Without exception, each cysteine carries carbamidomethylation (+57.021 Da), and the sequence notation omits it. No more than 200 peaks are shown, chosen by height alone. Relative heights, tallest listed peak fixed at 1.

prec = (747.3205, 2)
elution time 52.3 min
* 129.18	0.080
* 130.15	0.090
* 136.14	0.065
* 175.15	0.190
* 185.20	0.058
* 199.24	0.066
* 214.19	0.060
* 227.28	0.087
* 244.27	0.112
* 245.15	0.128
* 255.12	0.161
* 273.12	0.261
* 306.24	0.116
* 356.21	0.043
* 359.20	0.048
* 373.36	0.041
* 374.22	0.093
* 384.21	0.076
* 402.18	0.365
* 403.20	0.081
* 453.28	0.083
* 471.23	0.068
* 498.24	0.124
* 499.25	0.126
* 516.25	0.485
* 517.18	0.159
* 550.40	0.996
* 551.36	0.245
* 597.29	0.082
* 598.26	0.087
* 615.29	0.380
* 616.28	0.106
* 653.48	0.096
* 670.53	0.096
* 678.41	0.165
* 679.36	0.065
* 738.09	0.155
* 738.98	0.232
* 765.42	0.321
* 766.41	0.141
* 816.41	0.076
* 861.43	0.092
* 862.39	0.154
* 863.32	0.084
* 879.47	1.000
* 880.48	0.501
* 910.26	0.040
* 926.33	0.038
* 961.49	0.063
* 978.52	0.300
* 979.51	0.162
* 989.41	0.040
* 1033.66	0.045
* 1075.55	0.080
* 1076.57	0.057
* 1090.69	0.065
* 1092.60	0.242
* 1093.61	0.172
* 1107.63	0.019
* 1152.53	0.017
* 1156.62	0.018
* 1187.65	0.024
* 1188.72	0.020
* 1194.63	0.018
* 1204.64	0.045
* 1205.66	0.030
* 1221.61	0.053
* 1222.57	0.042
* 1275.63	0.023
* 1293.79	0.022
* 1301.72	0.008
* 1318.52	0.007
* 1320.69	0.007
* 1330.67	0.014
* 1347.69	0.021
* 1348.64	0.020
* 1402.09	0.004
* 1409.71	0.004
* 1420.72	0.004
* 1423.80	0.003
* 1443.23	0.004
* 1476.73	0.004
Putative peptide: (+42.01)-DDENVNSQPFMR [likely]
Precursor neutral mass: 1492.626 Da
What each peak is:
- 130.15: a1
- 175.15: y1
- 245.15: a2
- 255.12: b2-H2O
- 273.12: b2
- 306.24: y2
- 374.22: a3
- 384.21: b3-H2O
- 402.18: b3
- 403.20: b3 M+1
- 453.28: y3
- 498.24: b4-H2O
- 499.25: b4-NH3
- 516.25: b4
- 517.18: b4 M+1
- 550.40: y4
- 551.36: y4 M+1
- 597.29: b5-H2O
- 598.26: b5-NH3
- 615.29: b5
- 616.28: b5 M+1
- 678.41: y5
- 679.36: y5 M+1
- 765.42: y6
- 766.41: y6 M+1
- 816.41: b7
- 861.43: y7-H2O
- 862.39: y7-NH3
- 863.32: y7-NH3 M+1
- 879.47: y7
- 880.48: y7 M+1
- 926.33: b8-H2O
- 961.49: y8-NH3
- 978.52: y8
- 979.51: y8 M+1
- 1075.55: y9-NH3
- 1076.57: y9-NH3 M+1
- 1092.60: y9
- 1093.61: y9 M+1
- 1204.64: y10-NH3
- 1205.66: y10-NH3 M+1
- 1221.61: y10
- 1222.57: y10 M+1

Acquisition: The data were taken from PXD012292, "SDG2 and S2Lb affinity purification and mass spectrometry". Source species: Arabidopsis thaliana. Conditions of this sample: material: seedlings; time: 10 days old. Peptides were produced with trypsin as the protease. The data come from Orbitrap Fusion. Expect fragment mass errors of up to 0.5 m/z.